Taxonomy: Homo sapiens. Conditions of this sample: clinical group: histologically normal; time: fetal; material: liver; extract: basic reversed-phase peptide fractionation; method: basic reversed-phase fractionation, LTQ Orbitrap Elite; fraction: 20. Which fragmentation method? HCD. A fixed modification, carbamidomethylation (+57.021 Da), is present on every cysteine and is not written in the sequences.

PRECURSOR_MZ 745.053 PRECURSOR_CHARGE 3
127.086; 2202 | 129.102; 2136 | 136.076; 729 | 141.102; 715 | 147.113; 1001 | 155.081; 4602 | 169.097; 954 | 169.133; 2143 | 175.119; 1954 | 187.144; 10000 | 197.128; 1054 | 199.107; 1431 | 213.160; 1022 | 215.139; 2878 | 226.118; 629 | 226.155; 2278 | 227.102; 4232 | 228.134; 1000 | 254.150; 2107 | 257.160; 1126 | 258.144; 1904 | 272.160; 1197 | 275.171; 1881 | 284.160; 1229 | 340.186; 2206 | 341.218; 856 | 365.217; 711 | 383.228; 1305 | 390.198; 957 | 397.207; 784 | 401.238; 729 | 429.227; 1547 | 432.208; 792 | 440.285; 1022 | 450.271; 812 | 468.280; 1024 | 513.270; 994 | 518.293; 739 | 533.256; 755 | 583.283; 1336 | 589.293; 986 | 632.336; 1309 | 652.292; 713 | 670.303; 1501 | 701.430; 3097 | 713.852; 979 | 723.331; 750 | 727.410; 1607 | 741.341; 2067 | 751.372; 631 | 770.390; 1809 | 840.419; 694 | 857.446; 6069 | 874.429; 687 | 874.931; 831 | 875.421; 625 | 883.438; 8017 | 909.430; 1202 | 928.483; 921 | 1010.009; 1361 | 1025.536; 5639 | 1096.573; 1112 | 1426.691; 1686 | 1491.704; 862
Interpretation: TLGPVPEIGGSEAPAPQNKDQK
Estimated probability: 99%
Modified residues: none; Cleavages seen: 14 of 21; Protein match: Probable rRNA-processing protein EBP2 (EBNA1BP2, Q99848); Organism: Homo sapiens; Precursor neutral mass: 2232.137 Da; Residues the ladder does not order: T1-L2, P4-V5, P6-E7, G9-E12, P16-Q17
Peak labels:
127.086; 2202 int GP-CO | 129.102; 2136 y1-H2O | 136.076; 729 n/a | 141.102; 715 int AP-CO | 147.113; 1001 y1 | 155.081; 4602 int GP | 169.097; 954 int AP | 169.133; 2143 n/a | 175.119; 1954 n/a | 187.144; 10000 a2 | 197.128; 1054 b2-H2O | 199.107; 1431 int PE-CO | 213.160; 1022 n/a | 215.139; 2878 b2 | 226.118; 629 int PQ | 226.155; 2278 n/a | 227.102; 4232 int PE | 228.134; 1000 int IGG | 254.150; 2107 b3-H2O | 257.160; 1126 y2-H2O | 258.144; 1904 y2-NH3 | 272.160; 1197 b3 | 275.171; 1881 y2 | 284.160; 1229 n/a | 340.186; 2206 int PEI | 341.218; 856 n/a | 365.217; 711 n/a | 383.228; 1305 n/a | 390.198; 957 y3 | 397.207; 784 int PEIG | 401.238; 729 n/a | 429.227; 1547 y7++ | 432.208; 792 n/a | 440.285; 1022 a5 | 450.271; 812 b5-H2O | 468.280; 1024 b5 | 513.270; 994 y9++ | 518.293; 739 y4 | 533.256; 755 n/a | 583.283; 1336 int PQNKD | 589.293; 986 n/a | 632.336; 1309 y5 | 652.292; 713 n/a | 670.303; 1501 n/a | 701.430; 3097 n/a | 713.852; 979 y14++ | 723.331; 750 n/a | 727.410; 1607 n/a | 741.341; 2067 n/a | 751.372; 631 n/a | 770.390; 1809 y15++ | 840.419; 694 y7-NH3 | 857.446; 6069 y7 | 874.429; 687 y17-H2O++ | 874.931; 831 y17-NH3++ | 875.421; 625 n/a | 883.438; 8017 y17++ | 909.430; 1202 n/a | 928.483; 921 y8 | 1010.009; 1361 y20++ | 1025.536; 5639 y9 | 1096.573; 1112 y10 | 1426.691; 1686 y14 | 1491.704; 862 n/a